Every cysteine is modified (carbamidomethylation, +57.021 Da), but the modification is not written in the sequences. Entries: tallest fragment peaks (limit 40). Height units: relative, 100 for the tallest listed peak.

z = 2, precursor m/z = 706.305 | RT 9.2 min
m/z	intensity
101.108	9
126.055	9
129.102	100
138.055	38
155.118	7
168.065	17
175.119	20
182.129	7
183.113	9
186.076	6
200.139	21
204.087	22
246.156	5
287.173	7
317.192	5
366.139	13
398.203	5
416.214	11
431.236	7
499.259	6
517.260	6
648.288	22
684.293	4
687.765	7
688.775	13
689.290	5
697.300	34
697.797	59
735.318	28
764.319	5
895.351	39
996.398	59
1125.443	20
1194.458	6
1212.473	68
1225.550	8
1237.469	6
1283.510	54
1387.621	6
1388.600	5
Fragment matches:
y1	175.119
y2	246.156
y3	317.192
y4	431.236
y6	648.288
y7	735.318
y8	895.351
y9	996.398
y10	1125.443
y11	1212.473
y12	1283.510
b2	200.139
b3	287.173
b4	416.214
b5	517.260
b7	764.319
y11-H2O	1194.458
b2-H2O	182.129
b2-NH3	183.113
b4-H2O	398.203
a1	101.108
parent-H2O++	697.300
parent-NH3++	697.797
Shortlist:
#1 KASETCSGCNAAR: 0.99
Mods: only the fixed ones; Formula: C52H90N20O22S2; Bonds covered: 11 of 12; From protein: Protein CBFA2T3 (CBFA2T3, O75081); Protein positions: 562-574

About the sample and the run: Source species: Homo sapiens. Recorded for this sample: extract: whole proteome; method: triplex SILAC (light/medium/heavy), basic reversed-phase fractionation, Q Exactive; silac mix: light lenalidomide 1 uM, medium lenalidomide 10 uM, heavy DMSO; fraction: 04. Proteins were subjected to digestion with trypsin. The fragments were produced by HCD.